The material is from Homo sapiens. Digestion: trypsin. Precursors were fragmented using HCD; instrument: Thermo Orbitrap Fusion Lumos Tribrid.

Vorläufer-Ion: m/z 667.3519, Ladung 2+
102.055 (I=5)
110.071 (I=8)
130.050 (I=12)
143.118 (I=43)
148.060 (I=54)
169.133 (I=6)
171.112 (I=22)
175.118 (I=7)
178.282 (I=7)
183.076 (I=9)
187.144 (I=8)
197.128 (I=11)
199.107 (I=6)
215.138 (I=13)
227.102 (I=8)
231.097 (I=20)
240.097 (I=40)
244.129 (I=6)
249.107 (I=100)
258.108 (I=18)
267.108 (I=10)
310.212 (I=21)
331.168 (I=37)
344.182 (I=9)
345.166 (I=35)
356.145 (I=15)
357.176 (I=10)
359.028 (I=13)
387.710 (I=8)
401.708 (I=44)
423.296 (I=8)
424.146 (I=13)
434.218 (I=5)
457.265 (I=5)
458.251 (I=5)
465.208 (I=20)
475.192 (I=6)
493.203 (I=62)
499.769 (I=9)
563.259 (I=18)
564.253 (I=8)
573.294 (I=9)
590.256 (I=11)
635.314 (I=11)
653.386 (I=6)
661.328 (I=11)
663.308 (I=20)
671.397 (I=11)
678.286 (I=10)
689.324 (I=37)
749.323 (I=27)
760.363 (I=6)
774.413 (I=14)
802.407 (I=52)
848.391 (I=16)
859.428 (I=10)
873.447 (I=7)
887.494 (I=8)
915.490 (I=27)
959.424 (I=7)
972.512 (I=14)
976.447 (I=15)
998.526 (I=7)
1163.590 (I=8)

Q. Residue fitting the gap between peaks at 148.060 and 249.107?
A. The spacing comes out at 101.047. That corresponds to threonine (T), residue mass 101.048.

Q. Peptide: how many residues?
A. 12 residues long.

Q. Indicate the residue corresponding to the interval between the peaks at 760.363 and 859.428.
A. Taking the difference yields 99.065, in agreement with valine (V), residue mass 99.068.

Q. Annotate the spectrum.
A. 148.06 (y1 +E), 249.11 (y2 +T), 671.40 (y6), 1163.59 (y10), 171.11 (b2 +VA), 663.31 (b6), 760.36 (b7 +P), 859.43 (b8 +V), 972.51 (b9 +L), 130.05 (y1-H2O), 231.10 (y2-H2O), 344.18 (y3-H2O), 457.27 (y4-H2O), 653.39 (y6-H2O), 573.29 (y10-H2O++), 143.12 (a2), 635.31 (a6), 310.21 (int PVL), 356.15 (int PEE), 423.30 (int PVLL), 493.20 (int PEEH), 590.26 (int PEEHP), 689.32 (int PEEHPV), 102.06 (immonium E), 110.07 (immonium H)

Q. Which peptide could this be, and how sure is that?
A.
1) VAPEEHPVLLTE: firm, 99%

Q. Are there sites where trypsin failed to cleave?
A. Missed cleavages: none.

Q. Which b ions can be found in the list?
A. b2, b6, b7, b8 and b9.

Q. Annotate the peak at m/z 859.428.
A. That's b8 at m/z 859.428, in other words the first 8 residues (VAPEEHPV), charge 1+.

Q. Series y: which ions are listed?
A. y1, y2, y6 and y10.